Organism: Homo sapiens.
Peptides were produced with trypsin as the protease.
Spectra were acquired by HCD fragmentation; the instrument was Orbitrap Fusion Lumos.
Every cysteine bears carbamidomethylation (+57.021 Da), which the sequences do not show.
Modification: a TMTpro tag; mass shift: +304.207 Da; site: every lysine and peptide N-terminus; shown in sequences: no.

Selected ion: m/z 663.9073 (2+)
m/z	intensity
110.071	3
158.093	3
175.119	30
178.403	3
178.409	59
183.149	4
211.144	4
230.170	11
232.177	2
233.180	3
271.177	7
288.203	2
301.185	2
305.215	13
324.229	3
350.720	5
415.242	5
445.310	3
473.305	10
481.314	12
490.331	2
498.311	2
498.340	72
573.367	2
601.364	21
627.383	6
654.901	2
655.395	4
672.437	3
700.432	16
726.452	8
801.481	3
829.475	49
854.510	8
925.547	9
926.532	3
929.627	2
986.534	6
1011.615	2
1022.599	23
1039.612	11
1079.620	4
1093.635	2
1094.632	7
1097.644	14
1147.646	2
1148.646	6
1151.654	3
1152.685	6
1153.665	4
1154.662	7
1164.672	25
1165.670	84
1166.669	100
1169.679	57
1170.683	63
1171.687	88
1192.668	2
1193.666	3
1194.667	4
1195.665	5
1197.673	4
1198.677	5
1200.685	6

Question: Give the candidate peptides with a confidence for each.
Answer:
1. PAQVEPLLR [almost certain]

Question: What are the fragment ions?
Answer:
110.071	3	?
158.093	3	y1-NH3+
175.119	30	y1+
178.403	3	?
178.409	59	?
183.149	4	?
211.144	4	?
230.170	11	?
232.177	2	?
233.180	3	?
271.177	7	y2-NH3+
288.203	2	y2+
301.185	2	?
305.215	13	cleaved tag
324.229	3	internal-PLL
350.720	5	?
415.242	5	?
445.310	3	a2+
473.305	10	b2+
481.314	12	y4-NH3+
490.331	2	?
498.311	2	?
498.340	72	y4+
573.367	2	a3+
601.364	21	b3+
627.383	6	y5+
654.901	2	p-H2O++
655.395	4	p-NH3++
672.437	3	a4+
700.432	16	b4+
726.452	8	y6+
801.481	3	a5+
829.475	49	b5+
854.510	8	y7+
925.547	9	y8+
926.532	3	b6+
929.627	2	?
986.534	6	?
1011.615	2	a7+
1022.599	23	?
1039.612	11	b7+
1079.620	4	?
1093.635	2	?
1094.632	7	?
1097.644	14	?
1147.646	2	?
1148.646	6	?
1151.654	3	?
1152.685	6	?
1153.665	4	?
1154.662	7	?
1164.672	25	?
1165.670	84	?
1166.669	100	?
1169.679	57	?
1170.683	63	?
1171.687	88	?
1192.668	2	?
1193.666	3	?
1194.667	4	?
1195.665	5	?
1197.673	4	?
1198.677	5	?
1200.685	6	?

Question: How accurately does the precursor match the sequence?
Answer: Theoretical m/z = 663.9069, thus error = +0.7 ppm.

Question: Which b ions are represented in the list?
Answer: b2, b3, b4, b5, b6 and b7.

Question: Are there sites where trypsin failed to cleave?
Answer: None were missed.

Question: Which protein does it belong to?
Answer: Nicotinate phosphoribosyltransferase (NAPRT, Q6XQN6), residues 467 to 475.